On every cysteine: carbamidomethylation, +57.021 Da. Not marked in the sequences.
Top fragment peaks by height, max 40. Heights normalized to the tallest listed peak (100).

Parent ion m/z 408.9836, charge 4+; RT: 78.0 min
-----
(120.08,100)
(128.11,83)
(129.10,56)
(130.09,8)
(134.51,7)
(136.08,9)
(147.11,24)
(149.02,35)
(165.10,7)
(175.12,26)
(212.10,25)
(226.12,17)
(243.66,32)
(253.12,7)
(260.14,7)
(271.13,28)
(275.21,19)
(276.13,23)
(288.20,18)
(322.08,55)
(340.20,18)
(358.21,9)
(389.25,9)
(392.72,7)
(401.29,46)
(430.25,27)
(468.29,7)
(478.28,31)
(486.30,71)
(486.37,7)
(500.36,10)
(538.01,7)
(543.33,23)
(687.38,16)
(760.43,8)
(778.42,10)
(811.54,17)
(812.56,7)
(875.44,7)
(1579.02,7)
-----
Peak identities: 147.11 y1 +K; 275.21 y2 +K; 389.25 y3 +N; 486.30 y4 +P; 243.66 y4 2+; 271.13 b2 +[Acetyl]-LD; 687.38 b5 +FLR; 392.72 b6 2+ +P; 129.10 y1-H2O; 130.09 y1-NH3; 468.29 y4-H2O; 253.12 b2-H2O; 128.11 a1; 212.10 int PN; 340.20 int PNK; 120.08 imm(F); 136.08 imm(Y)
Peptide call: [Acetyl]-LDFLRPYTVPNKK
How sure: favoured
Neutral mass: 1631.905 Da

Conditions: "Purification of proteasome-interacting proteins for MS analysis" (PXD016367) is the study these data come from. Sample organism: Homo sapiens. Peptides were produced with trypsin as the protease. Run on Q Exactive, fragmented with HCD.